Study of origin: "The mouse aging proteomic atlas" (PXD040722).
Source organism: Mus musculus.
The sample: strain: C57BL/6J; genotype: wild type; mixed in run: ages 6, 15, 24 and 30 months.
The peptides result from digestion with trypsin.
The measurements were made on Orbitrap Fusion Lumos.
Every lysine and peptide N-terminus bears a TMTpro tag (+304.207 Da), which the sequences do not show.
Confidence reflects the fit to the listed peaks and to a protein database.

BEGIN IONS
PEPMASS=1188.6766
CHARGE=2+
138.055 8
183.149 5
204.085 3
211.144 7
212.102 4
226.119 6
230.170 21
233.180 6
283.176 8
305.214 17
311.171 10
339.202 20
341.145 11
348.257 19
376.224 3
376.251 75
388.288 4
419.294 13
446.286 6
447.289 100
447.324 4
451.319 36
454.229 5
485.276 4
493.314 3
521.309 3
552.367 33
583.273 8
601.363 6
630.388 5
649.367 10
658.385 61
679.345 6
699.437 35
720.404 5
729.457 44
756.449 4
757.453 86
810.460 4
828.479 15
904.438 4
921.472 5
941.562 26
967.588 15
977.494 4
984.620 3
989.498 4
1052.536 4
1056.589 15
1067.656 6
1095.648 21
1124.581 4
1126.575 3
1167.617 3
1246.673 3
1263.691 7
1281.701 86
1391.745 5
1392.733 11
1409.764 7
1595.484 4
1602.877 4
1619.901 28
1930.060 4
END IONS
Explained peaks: y1 (451.32), y2 (552.37), y3 (699.44), y4 (828.48), y5 (941.56), y6 (1056.59), y8 (1281.70), y9 (1409.76), y11 (1619.90), y11^2 (810.46), y15 (1930.06), b1 (376.25), b2 (447.29), b4 (601.36), b5 (658.39), b6 (757.45), b8 (967.59), b9 (1095.65), y7-NH3 (1167.62), y8-H2O (1263.69), y9-H2O (1391.75), y9-NH3 (1392.73), y11-NH3 (1602.88), a1 (348.26), a2 (419.29), a5 (630.39), a6 (729.46), a9 (1067.66), int(PL-CO) (183.15), int(PL) (211.14), int(PGG) (212.10), int(QP) (226.12), int(PGGV) (311.17), int(PLQ) (339.20), int(PQD) (341.15), int(PQDL) (454.23), int(PGGVPL) (521.31), int(PQDLE) (583.27), int(PLQPQD) (679.35), whole tag (305.21)
Match: AAPGGVPLQPQDLEFTK, 0.99
Mods: only the fixed ones | Chemical formula: C96[13C]14H176N22[15N]4O31 | Calculated mass: 2375.3346 Da | Mass error: +1.7 ppm | Intensity explained: 87% | Source protein: Cytochrome b-c1 complex subunit 2, mitochondrial (Uqcrc2, Q9DB77) | Protein positions: 26-42 | Species: Mus musculus | Precursor neutral mass: 2375.339 Da | Termini: one end was not made by the enzyme | Stretches of unproven order: P3-G4, P7-L8, P10-Q11